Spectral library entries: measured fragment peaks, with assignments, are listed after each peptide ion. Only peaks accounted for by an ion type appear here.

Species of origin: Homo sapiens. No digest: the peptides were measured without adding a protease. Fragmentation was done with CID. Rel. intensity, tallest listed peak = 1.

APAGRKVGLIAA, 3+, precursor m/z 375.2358
Masse 517.827 Int. 1.000 "b(11)^2+"
Masse 351.557 Int. 0.698 "y(11)^3+"
Masse 482.308 Int. 0.544 "b(10)^2+"
Masse 478.306 Int. 0.431 "y(10)^2+"
Masse 336.222 Int. 0.378 "y(7)^2+"
Masse 526.832 Int. 0.249 "y(11)^2+"
Masse 161.092 Int. 0.066 "y(2)"
Masse 169.098 Int. 0.034 "b(2)"
Masse 442.788 Int. 0.026 "y(9)^2+"
Masse 141.103 Int. 0.018 "a(2)"
Assignment confidence: 99%

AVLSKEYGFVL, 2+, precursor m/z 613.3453
Masse 547.798 Int. 1.000 "b(10)^2+"
Masse 995.518 Int. 0.591 "b(9)"
Masse 528.290 Int. 0.409 "y(9)^2+"
Masse 604.337 Int. 0.221 "precursor-18^2+"
Masse 791.430 Int. 0.206 "b(7)"
Masse 942.496 Int. 0.193 "y(8)"
Masse 498.262 Int. 0.172 "b(9)^2+"
Masse 1055.579 Int. 0.166 "y(9)"
Masse 231.170 Int. 0.121 "y(2)"
Masse 1094.589 Int. 0.108 "b(10)"
Masse 538.790 Int. 0.098 "b(10)-18^2+"
Masse 855.456 Int. 0.084 "y(7)"
Masse 628.363 Int. 0.071 "b(6)"
Masse 598.326 Int. 0.061 "y(5)"
Masse 435.258 Int. 0.055 "y(4)"
Masse 499.323 Int. 0.054 "b(5)"
Masse 924.477 Int. 0.048 "y(8)-18"
Masse 329.219 Int. 0.048 "internal LSK"
Masse 371.231 Int. 0.045 "b(4)"
Masse 304.164 Int. 0.040 "internal GFV"
Assignment confidence: 99%

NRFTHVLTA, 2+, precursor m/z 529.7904
Masse 434.743 Int. 1.000 "b(7)^2+"
Masse 378.201 Int. 0.669 "b(6)^2+"
Masse 520.785 Int. 0.524 "precursor-18^2+"
Masse 476.262 Int. 0.486 "b(8)-18^2+"
Masse 485.266 Int. 0.464 "b(8)^2+"
Masse 656.326 Int. 0.255 "b(5)"
Masse 755.394 Int. 0.252 "b(6)"
Masse 328.667 Int. 0.187 "b(5)^2+"
Masse 868.475 Int. 0.119 "b(7)"
Masse 215.138 Int. 0.063 "internal LT"
Masse 926.513 Int. 0.061 "y(8)-18"
Masse 304.187 Int. 0.043 "y(3)"
Masse 385.245 Int. 0.042 "y(4)-18"
Masse 519.269 Int. 0.038 "b(4)"
Masse 286.176 Int. 0.038 "y(3)-18"
Masse 401.189 Int. 0.019 "b(3)-17"
Assignment confidence: 99%

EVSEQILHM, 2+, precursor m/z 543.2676
Masse 287.117 Int. 1.000 "y(2)"
Masse 400.201 Int. 0.941 "y(3)"
Masse 513.283 Int. 0.815 "y(4)"
Masse 534.261 Int. 0.793 "precursor-18^2+"
Masse 857.417 Int. 0.739 "y(7)"
Masse 668.327 Int. 0.667 "b(6)-18"
Masse 429.211 Int. 0.614 "y(7)^2+"
Masse 641.343 Int. 0.591 "y(5)"
Masse 781.407 Int. 0.490 "b(7)-18"
Masse 427.183 Int. 0.279 "b(4)-18"
Masse 555.241 Int. 0.270 "b(5)-18"
Masse 918.461 Int. 0.256 "b(8)-18"
Masse 420.698 Int. 0.236 "y(7)-17^2+"
Masse 459.736 Int. 0.176 "b(8)-18^2+"
Masse 770.377 Int. 0.153 "y(6)"
Masse 269.105 Int. 0.153 "y(2)-18"
Masse 799.415 Int. 0.131 "b(7)"
Masse 420.206 Int. 0.107 "y(7)-18^2+"
Masse 298.136 Int. 0.106 "b(3)-18"
Masse 345.138 Int. 0.101 "internal SEQ"
Masse 229.117 Int. 0.079 "b(2)"
Masse 385.695 Int. 0.061 "y(6)^2+"
Assignment confidence: 99%

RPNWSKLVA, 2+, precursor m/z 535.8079
Masse 491.285 Int. 1.000 "b(8)^2+"
Masse 432.745 Int. 0.615 "b(7)-18^2+"
Masse 441.751 Int. 0.267 "b(7)^2+"
Masse 769.408 Int. 0.242 "b(6)"
Masse 882.494 Int. 0.166 "b(7)"
Masse 482.279 Int. 0.142 "b(8)-18^2+"
Masse 641.315 Int. 0.135 "b(5)"
Masse 554.282 Int. 0.107 "b(4)"
Masse 527.302 Int. 0.106 "precursor-18^2+ isotope"
Masse 526.802 Int. 0.097 "precursor-18^2+"
Masse 751.394 Int. 0.044 "b(6)-18"
Masse 254.159 Int. 0.040 "b(2)"
Masse 341.253 Int. 0.038 "internal KLV"
Masse 376.204 Int. 0.029 "b(6)-18^2+"
Masse 430.304 Int. 0.024 "y(4)"
Masse 368.203 Int. 0.023 "b(3)"
Masse 302.205 Int. 0.021 "y(3)"
Masse 385.208 Int. 0.017 "b(6)^2+"
Masse 517.334 Int. 0.017 "y(5)"
Assignment confidence: 99%

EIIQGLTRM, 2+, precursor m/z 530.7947
Masse 456.269 Int. 1.000 "b(8)^2+"
Masse 577.314 Int. 0.903 "y(5)"
Masse 409.732 Int. 0.683 "y(7)^2+"
Masse 705.370 Int. 0.673 "y(6)"
Masse 407.207 Int. 0.552 "y(3)"
Masse 447.263 Int. 0.413 "b(8)-18^2+"
Masse 338.206 Int. 0.374 "b(3)-18"
Masse 306.159 Int. 0.345 "y(2)"
Masse 818.450 Int. 0.305 "y(7)"
Masse 636.365 Int. 0.266 "b(6)-18"
Masse 523.283 Int. 0.175 "b(5)-18"
Masse 911.527 Int. 0.169 "b(8)"
Masse 893.523 Int. 0.167 "b(8)-18"
Masse 243.130 Int. 0.165 "b(2)"
Masse 356.216 Int. 0.157 "b(3)"
Masse 353.188 Int. 0.136 "y(6)^2+"
Masse 466.265 Int. 0.094 "y(8)^2+"
Assignment confidence: 99%